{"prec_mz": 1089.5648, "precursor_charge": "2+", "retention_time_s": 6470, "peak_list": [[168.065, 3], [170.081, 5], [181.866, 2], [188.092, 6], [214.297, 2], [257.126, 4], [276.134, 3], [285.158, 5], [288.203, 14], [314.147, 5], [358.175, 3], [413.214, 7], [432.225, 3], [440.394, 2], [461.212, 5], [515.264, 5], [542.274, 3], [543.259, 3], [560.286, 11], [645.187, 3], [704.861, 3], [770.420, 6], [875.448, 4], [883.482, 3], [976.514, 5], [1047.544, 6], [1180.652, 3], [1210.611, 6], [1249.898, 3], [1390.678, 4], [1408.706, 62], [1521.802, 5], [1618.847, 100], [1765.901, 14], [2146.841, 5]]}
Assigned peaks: 288.203: y2 +LR | 875.448: y9 | 976.514: y10 +T | 1047.544: y11 +A | 1210.611: y12 +Y | 1408.706: y14 +PT | 704.861: y14^2 | 1521.802: y15 +L | 1618.847: y16 +P | 1765.901: y17 +F | 285.158: b3 +VGQ | 413.214: b4 +Q | 560.286: b5 +F | 770.420: b7 +PL | 1390.678: b13 | 515.264: y11-H2O^2 | 542.274: b5-H2O | 543.259: b5-NH3 | 257.126: int. QQ | 276.134: int. QF | 314.147: int. GQQ | 461.212: int. GQQF
Match: VGQQFPLPTYATSGSAGLDLR [firm, 99%]
Modifications: none
Molecular formula: C97H152N26O31
Theoretical neutral mass: 2177.1117 Da
Precursor mass error: +1.5 ppm
Intensity explained: 87%
Cleavages seen: 11 of 20
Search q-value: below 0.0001

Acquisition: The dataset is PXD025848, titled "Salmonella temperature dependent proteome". The sample material stems from Salmonella enterica subsp. enterica serovar Typhimurium str. 14028S. Digested with trypsin. Instrument = Q Exactive.